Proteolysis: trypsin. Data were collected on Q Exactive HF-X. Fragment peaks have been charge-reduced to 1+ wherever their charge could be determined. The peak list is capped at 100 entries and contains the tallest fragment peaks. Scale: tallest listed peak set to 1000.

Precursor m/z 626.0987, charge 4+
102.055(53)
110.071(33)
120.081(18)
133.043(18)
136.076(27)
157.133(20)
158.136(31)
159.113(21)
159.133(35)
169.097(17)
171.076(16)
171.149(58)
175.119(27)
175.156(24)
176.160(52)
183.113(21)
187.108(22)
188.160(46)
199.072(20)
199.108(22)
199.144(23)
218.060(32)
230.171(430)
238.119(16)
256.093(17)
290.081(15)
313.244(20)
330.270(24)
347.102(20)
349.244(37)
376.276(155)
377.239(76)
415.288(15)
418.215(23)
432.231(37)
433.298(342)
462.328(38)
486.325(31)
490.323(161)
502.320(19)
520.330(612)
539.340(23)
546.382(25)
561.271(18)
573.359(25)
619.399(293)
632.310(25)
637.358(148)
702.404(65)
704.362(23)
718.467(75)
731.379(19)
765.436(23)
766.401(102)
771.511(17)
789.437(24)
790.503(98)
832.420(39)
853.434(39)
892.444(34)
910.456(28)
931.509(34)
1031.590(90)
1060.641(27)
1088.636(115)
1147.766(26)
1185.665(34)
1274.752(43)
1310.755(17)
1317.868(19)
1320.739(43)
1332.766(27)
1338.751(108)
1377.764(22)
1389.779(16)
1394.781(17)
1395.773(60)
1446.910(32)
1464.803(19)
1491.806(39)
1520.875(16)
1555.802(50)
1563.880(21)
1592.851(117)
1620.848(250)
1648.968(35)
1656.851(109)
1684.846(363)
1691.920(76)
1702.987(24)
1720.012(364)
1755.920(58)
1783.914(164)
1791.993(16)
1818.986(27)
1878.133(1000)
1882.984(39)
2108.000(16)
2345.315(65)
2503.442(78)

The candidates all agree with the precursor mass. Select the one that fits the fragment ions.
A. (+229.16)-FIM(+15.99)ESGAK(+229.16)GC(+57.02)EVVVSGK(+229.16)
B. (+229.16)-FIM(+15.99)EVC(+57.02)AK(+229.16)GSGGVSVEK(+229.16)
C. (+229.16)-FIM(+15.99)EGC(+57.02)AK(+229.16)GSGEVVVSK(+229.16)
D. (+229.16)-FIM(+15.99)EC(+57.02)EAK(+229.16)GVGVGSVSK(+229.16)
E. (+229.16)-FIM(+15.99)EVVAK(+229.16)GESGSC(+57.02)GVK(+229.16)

(+229.16)-FIM(+15.99)ESGAK(+229.16)GC(+57.02)EVVVSGK(+229.16), listed as A.

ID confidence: high, 99%
Marked peaks:
ion	m/z
y3	520.330
cleaved tag	230.171
b11	1684.846
y2	433.298
y4	619.399
b11-CH4SO	1620.848
b12	1783.914
b2	490.323
y1	376.276
b3	637.358
a11	1656.851
b8	1338.751
b4	766.401
b1	377.239
y5	718.467
b4-CH4SO	702.404
b9	1395.773
a12	1755.920
int VV-CO	171.149
E immonium	102.055
b10	1555.802
b8-CH4SO	1274.752
b8-H2O	1320.739
b13	1882.984
b5	853.434
b10-CH4SO	1491.806
a2	462.328
a1	349.244
int GC(+57.02)	218.060
int GAK(+229.16)	486.325
b6	910.456
b13-CH4SO	1818.986
b3-CH4SO	573.359
b5-CH4SO	789.437
int VV	199.144
int K(+229.16)GC(+57.02)E	704.362
int VS	187.108
b9-H2O	1377.764
int VS-CO	159.113
int GC(+57.02)E	347.102
y3-H2O	502.320
F immonium	120.081
C(cam) immonium	133.043
a8	1310.755
int VS-H2O	169.097
int C(+57.02)E	290.081
y2-H2O	415.288